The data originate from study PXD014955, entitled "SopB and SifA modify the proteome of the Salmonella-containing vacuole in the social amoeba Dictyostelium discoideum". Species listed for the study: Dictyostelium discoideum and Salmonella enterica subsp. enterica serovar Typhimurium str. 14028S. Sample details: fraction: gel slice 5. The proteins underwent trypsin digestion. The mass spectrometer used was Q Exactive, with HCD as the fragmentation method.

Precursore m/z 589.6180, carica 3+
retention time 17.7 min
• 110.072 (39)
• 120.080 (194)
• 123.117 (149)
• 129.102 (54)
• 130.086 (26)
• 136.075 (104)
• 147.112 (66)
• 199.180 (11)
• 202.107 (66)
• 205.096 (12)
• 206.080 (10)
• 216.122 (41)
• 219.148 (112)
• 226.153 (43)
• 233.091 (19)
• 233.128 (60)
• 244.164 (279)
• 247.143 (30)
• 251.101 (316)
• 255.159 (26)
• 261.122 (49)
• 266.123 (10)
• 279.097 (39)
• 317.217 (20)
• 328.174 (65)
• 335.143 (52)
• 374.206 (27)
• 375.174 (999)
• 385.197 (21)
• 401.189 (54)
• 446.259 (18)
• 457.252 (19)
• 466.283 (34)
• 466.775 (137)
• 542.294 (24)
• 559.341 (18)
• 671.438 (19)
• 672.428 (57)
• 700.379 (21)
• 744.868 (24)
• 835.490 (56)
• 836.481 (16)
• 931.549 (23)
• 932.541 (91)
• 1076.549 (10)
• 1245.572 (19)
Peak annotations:
147.112  y1 +K
244.164  y2 +P
700.379  y6
1076.549  y9 +TFQ
744.868  y13++
279.097  b2 +DY
129.102  y1-H2O
130.086  y1-NH3
226.153  y2-H2O
251.101  a2
266.123  internal-GAH
110.072  imm(H)
120.080  imm(F)
136.075  imm(Y)
Proposed sequence: DYFGAHTFQLLDDPK 90%
Modified residues: none | Elemental formula: C82H115N19O25 | Explained intensity: 34% | Bonds covered: 5 of 14 | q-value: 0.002 | Protein match: 6-phosphogluconate dehydrogenase, decarboxylating (gnd, Q8TA03) | Location: 457-471 | Stretches of unproven order: D1-Y2, F3-H6, T7-Q9, L10-D13